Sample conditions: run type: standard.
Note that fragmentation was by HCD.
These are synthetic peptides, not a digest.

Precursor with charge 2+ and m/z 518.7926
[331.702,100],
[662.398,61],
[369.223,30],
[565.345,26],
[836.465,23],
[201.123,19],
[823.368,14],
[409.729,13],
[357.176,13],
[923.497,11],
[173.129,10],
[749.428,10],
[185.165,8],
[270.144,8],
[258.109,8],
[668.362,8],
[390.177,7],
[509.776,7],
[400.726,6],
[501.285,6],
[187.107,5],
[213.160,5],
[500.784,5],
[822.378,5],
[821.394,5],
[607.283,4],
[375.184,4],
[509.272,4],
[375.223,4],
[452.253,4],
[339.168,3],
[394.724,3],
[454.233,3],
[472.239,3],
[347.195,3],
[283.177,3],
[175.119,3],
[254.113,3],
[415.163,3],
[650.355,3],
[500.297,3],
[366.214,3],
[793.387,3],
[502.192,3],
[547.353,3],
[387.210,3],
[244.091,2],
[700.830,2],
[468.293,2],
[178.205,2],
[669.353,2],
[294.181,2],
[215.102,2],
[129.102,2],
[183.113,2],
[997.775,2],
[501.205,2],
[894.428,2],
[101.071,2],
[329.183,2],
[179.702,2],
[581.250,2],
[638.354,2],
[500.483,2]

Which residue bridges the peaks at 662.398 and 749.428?
The gap comes to 87.030. The residue that fits is serine (S), residue mass 87.032.

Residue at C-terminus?
Arginine (R).

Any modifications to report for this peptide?
None to report.

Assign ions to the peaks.
y1 +R 175.12
y3 +PP 369.22
y4 +V 468.29
y5 +P 565.35
y5 2+ 283.18
y6 +P 662.40
y6 2+ 331.70
y7 +S 749.43
y7 2+ 375.22
y8 +S 836.47
y9 +S 923.50
b2 +LS 201.12
b4 +SS 375.18
b5 +P 472.24
b7 +PV 668.36
y7-H2O 2+ 366.21
y8-H2O 2+ 409.73
b2-H2O 183.11
b3-H2O 270.14
b4-H2O 357.18
b5-H2O 454.23
b7-H2O 650.36
a2 173.13
a4 347.20
internal PPV 294.18

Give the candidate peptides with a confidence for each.
LSSSPPVPPR, very strong

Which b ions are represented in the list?
b2, b4, b5 and b7.